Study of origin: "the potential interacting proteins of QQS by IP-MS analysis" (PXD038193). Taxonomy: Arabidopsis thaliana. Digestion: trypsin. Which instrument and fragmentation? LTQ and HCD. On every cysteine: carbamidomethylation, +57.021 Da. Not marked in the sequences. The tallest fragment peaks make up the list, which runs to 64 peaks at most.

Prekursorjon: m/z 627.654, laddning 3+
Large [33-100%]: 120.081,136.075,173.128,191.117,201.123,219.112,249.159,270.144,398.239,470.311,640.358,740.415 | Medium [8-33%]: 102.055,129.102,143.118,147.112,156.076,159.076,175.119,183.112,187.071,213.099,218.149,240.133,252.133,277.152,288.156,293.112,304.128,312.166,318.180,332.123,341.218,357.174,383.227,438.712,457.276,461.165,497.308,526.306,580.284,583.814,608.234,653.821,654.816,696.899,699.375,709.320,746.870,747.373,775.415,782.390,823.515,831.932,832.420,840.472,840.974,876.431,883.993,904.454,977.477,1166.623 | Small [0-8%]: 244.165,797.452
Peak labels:
mz,ion
147.112,y1 +K
218.149,y2 +A
457.276,y5 +PAA
699.375,y9
653.821,y16^2+
746.870,y18^2+ +SV
782.390,y19^2+ +A
219.112,b2 +FA
318.180,b3 +V
129.102,y1-H2O
201.123,y2-NH3
191.117,a2
240.133,internal APA
341.218,internal VAAV
120.081,immonium F
747.373,y18^2+ isotope
Sequence: FAVASVAAVSADAGGGAPAAAK, carrying a sodium ion in place of a proton (+21.982 Da) at an undetermined site
Reliability: 40%